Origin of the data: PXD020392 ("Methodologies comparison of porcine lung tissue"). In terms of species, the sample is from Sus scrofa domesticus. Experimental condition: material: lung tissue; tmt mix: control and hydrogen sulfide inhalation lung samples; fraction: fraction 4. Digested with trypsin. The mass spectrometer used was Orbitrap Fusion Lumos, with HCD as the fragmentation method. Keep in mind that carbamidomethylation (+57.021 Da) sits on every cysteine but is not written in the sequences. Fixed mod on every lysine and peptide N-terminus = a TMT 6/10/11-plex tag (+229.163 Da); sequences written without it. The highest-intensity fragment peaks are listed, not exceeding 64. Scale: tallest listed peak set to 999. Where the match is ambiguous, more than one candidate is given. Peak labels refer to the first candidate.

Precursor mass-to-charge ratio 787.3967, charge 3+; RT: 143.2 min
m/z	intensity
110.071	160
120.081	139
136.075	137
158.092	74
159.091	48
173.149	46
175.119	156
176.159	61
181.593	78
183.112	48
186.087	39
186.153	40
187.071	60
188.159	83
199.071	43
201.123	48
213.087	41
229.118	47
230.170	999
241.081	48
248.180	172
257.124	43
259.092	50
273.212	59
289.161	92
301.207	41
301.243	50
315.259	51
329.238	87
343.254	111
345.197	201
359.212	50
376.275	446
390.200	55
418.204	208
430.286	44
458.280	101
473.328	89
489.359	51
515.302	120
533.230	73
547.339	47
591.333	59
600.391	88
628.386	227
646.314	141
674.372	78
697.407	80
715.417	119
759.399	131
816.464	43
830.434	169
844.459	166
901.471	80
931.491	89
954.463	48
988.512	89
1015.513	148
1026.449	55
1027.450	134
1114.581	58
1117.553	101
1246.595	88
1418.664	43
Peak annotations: 175.12 [y1 +R], 289.16 [y3 +GG], 418.20 [y4 +E], 533.23 [y5 +D], 646.31 [y6 +L], 759.40 [y7 +I], 830.43 [y8 +A], 901.47 [y9 +A], 1015.51 [y10 +N], 1114.58 [y11 +V], 345.20 [b1 +D], 458.28 [b2 +L], 515.30 [b3 +G], 628.39 [b4 +L], 715.42 [b5 +S], 844.46 [b6 +E], 931.49 [b7 +S], 988.51 [b8 +G], 1117.55 [b9 +E], 1246.60 [b10 +E], 158.09 [y1-NH3], 697.41 [b5-H2O], 430.29 [a2], 600.39 [a4], 816.46 [a6], 183.11 [int. LS-H2O], 186.09 [int. NA], 187.07 [int. GE], 201.12 [int. LS], 229.12 [int. EV], 241.08 [int. EE-H2O], 257.12 [int. NAA], 259.09 [int. EE], 230.17 [whole tag]
Interpretation: DLGLSESGEEVNAAILDEGGR
Est. probability: 99%
PTMs: only the fixed ones | Monoisotopic mass: 2359.1706 Da | Precursor mass error: -1.0 ppm | Cleavages seen: 19 of 20 | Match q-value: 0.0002 | Stretches of unproven order: none